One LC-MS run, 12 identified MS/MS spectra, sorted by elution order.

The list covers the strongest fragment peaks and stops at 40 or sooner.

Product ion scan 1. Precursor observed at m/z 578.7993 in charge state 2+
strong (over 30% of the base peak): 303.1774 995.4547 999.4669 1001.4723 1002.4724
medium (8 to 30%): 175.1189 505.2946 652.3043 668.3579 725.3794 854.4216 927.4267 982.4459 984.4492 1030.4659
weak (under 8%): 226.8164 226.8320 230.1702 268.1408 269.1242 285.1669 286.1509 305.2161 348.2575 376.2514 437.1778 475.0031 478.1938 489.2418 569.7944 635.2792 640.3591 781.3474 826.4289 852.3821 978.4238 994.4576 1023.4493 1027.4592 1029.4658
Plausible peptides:
#1 (+304.21)-AEYGEQR - 0.99
Peak annotations: y1 (175.1189) | y2 (303.1774) | y4 (489.2418) | y5 (652.3043) | y6 (781.3474) | b1 (376.2514) | b2 (505.2946) | b3 (668.3579) | b4 (725.3794) | b5 (854.4216) | y2-H2O (285.1669) | y2-NH3 (286.1509) | y5-NH3 (635.2792) | a1 (348.2575) | a3 (640.3591) | a5 (826.4289) | precursor-H2O++ (569.7944) | YGEQ internal (478.1938) | cleaved tag (305.2161)

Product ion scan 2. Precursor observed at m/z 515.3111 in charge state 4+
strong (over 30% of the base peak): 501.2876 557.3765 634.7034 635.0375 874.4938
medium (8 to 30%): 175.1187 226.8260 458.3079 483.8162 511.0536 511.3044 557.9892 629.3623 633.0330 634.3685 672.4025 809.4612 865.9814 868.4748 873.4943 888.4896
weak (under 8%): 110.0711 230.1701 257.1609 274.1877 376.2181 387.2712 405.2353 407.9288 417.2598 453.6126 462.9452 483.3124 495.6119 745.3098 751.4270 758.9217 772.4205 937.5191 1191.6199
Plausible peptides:
#1 (+304.21)-RK(+304.21)NNQHDVAIVR - 0.99
Peak annotations: y1 (175.1187) | y2 (274.1877) | y3 (387.2712) | y4 (458.3079) | y5 (557.3765) | y6 (672.4025) | y7 (809.4612) | y7++ (405.2353) | y8 (937.5191) | b5+++ (417.2598) | b6+++ (462.9452) | b7++ (751.4270) | b7+++ (501.2876) | b9+++ (557.9892) | y2-NH3 (257.1609) | precursor-NH3++++ (511.0536) | Imm-H (110.0711) | precursor-NH3++++ M+1 (511.3044)

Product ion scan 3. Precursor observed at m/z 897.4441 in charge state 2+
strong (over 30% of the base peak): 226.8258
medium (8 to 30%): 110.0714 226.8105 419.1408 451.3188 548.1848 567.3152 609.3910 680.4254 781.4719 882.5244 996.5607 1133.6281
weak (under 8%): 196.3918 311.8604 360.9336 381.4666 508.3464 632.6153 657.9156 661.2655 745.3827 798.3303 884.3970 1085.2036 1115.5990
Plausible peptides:
#1 (+42.01)-STSDDIHNTTATGK(+304.21) - 0.99
Peak annotations: y1 (451.3188) | y2 (508.3464) | y3 (609.3910) | y4 (680.4254) | y5 (781.4719) | y6 (882.5244) | y7 (996.5607) | y8 (1133.6281) | y8++ (567.3152) | b5 (548.1848) | b6 (661.2655) | b7 (798.3303) | y8-H2O (1115.5990) | TSDD internal (419.1408) | Imm-H (110.0714)

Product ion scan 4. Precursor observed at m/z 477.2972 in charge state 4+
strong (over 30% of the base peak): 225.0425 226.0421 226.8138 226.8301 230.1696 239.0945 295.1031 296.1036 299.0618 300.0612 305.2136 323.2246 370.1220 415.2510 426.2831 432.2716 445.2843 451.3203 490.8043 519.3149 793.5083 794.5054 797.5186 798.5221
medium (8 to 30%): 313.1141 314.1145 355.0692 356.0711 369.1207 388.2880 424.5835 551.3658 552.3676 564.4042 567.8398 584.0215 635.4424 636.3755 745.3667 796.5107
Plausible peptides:
#1 (+304.21)-NK(+304.21)EGPHAIK(+304.21) - 0.99
Peak annotations: y1 (451.3203) | y2 (564.4042) | y3 (635.4424) | b2++ (426.2831) | b3++ (490.8043) | b4++ (519.3149) | b5++ (567.8398) | b6++ (636.3755) | b6+++ (424.5835) | cleaved tag (305.2136)

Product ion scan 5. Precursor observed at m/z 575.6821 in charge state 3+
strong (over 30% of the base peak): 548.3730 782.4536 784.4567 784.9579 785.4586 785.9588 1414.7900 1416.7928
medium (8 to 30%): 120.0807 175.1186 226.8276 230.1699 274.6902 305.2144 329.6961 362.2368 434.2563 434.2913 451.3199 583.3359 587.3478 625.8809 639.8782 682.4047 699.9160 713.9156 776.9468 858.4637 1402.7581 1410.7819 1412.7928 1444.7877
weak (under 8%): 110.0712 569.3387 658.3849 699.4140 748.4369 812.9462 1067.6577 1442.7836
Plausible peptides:
#1 (+304.21)-GPQAAEIFK(+304.21)R - 0.90
Peak annotations: y1 (175.1186) | y4++ (434.2913) | y6 (1067.6577) | y9++ (682.4047) | b1 (362.2368) | b3 (587.3478) | b4 (658.3849) | b6 (858.4637) | b3-H2O (569.3387) | Imm-F (120.0807) | cleaved tag (305.2144)

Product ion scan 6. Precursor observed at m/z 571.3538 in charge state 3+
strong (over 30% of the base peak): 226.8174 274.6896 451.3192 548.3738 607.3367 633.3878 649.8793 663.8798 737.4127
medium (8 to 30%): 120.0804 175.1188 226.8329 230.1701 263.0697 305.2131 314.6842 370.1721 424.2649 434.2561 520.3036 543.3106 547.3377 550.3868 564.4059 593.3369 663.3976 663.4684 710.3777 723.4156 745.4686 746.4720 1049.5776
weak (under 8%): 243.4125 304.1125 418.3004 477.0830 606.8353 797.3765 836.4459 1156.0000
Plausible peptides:
#1 (+304.21)-SQLLTSDLVK(+304.21) - 0.99
Peak annotations: y1 (451.3192) | y2 (550.3868) | y3 (663.4684) | b2 (520.3036) | b3 (633.3878) | b4 (746.4720) | b7 (1049.5776) | y5-H2O++ (424.2649) | TSD internal (304.1125) | cleaved tag (305.2131)

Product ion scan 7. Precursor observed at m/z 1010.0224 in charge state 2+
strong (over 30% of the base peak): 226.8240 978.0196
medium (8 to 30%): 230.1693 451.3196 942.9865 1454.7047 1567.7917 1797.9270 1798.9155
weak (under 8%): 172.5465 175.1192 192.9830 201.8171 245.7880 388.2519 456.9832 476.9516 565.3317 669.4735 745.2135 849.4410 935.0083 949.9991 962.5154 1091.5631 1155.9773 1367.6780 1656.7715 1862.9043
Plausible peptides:
#1 (+304.21)-M(+15.99)LSFEEIGTSTLQSR - 0.90
Peak annotations: y1 (175.1192) | y8 (849.4410) | y9 (962.5154) | y10 (1091.5631) | y12 (1367.6780) | y13 (1454.7047) | y14 (1567.7917) | b2 (565.3317) | precursor-CH4SO++ (978.0196)

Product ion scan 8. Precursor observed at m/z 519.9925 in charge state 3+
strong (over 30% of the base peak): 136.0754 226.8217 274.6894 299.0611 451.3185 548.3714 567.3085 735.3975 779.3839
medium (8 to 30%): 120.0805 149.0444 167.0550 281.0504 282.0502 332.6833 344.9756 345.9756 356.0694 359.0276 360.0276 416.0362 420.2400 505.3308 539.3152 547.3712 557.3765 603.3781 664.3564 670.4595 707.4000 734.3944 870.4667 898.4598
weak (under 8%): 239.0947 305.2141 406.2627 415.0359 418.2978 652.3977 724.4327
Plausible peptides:
#1 (+304.21)-TVPASQIVAIVR - 0.90
Peak annotations: y5 (557.3765) | y6 (670.4595) | b1 (406.2627) | b2 (505.3308) | cleaved tag (305.2141)

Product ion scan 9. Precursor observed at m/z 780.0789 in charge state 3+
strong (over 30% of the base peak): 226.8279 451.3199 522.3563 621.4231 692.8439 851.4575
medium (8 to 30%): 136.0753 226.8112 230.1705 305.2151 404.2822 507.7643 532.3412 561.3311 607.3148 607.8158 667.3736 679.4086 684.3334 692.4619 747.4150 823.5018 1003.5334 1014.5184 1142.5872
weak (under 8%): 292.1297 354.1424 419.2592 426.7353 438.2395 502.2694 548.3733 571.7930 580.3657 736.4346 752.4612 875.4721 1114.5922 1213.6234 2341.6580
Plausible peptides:
#1 (+304.21)-VQFGDYQANGMMAVAK(+304.21) - 0.99
Peak annotations: y1 (451.3199) | y2 (522.3563) | y3 (621.4231) | y4 (692.4619) | y5 (823.5018) | b1 (404.2822) | b2 (532.3412) | b3 (679.4086) | b4 (736.4346) | b5 (851.4575) | b6 (1014.5184) | b7 (1142.5872) | b8 (1213.6234) | YQ internal (292.1297) | Imm-Y (136.0753) | cleaved tag (305.2151)

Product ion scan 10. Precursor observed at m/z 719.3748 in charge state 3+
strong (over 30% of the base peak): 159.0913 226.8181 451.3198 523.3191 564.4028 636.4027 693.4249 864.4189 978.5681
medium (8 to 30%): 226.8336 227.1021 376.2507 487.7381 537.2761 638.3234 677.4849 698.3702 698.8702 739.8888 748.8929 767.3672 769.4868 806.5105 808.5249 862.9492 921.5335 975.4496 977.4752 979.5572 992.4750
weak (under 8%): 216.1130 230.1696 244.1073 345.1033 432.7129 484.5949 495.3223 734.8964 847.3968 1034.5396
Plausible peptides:
#1 (+304.21)-AFIGIDGWQPETGFTGR - 0.99
Peak annotations: y5 (537.2761) | y6 (638.3234) | y7 (767.3672) | y8 (864.4189) | y8++ (432.7129) | y9 (992.4750) | b1 (376.2507) | b2 (523.3191) | b3 (636.4027) | b4 (693.4249) | b5 (806.5105) | b6 (921.5335) | y8-NH3 (847.3968) | y9-NH3 (975.4496) | y9-H2O++ (487.7381) | a2 (495.3223) | GW-CO internal (216.1130) | PE internal (227.1021) | GW internal (244.1073) | Imm-W (159.0913)

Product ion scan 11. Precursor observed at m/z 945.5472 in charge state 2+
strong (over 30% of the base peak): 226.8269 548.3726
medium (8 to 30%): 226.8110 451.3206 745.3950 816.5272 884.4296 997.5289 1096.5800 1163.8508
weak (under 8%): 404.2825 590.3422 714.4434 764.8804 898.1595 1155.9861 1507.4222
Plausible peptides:
#1 (+304.21)-FDTTDLVFVPK(+304.21) - 0.99
Peak annotations: y1 (451.3206) | y2 (548.3726) | b5 (884.4296) | b6 (997.5289) | b7 (1096.5800)

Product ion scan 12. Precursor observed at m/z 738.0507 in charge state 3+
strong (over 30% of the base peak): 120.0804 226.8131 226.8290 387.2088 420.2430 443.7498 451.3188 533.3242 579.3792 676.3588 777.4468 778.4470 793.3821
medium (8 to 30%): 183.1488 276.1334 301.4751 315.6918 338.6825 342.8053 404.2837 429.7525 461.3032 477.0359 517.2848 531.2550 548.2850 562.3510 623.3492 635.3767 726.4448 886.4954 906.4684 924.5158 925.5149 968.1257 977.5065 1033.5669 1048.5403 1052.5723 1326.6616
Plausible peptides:
#1 (+304.21)-ADGQPIFMAAIGSTPFER - 0.90
Peak annotations: y4 (548.2850) | y7 (793.3821) | y8 (906.4684) | y9 (977.5065) | y10 (1048.5403) | y12 (1326.6616) | b4 (676.3588) | b6 (886.4954) | b7 (1033.5669) | y4-NH3 (531.2550) | MAAI internal (387.2088) | Imm-F (120.0804)

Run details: The protease here was trypsin. Acquisition instrument: Orbitrap Fusion Lumos.